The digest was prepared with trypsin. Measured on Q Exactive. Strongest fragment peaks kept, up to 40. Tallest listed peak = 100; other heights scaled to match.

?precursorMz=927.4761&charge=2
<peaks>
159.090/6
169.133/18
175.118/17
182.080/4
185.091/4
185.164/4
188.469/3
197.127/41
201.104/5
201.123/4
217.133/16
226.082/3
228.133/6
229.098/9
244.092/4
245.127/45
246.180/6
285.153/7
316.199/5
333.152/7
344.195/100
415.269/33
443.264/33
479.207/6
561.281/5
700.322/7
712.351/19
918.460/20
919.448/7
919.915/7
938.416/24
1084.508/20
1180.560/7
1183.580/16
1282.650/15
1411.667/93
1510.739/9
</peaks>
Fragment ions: {"a2": 169.133, "b2": 197.127, "int(PM-CO)": 201.104, "int(PF-CO)": 217.133, "int(PM)": 229.098, "int(PF)": 245.127, "y2": 246.180, "a3": 316.199, "b3": 344.195, "a4": 415.269, "b4": 443.264, "y6": 712.351, "precursor-H2O²⁺": 918.460, "y10": 1084.508, "y11": 1183.580, "y13": 1411.667, "y14": 1510.739}
Likeliest peptide: VPFVPMVGSEVYSSEVK
Est. probability: 90%
Chemical formula: C85H132N18O26S; Bonds covered: 7 of 16; Neutral mass: 1852.938 Da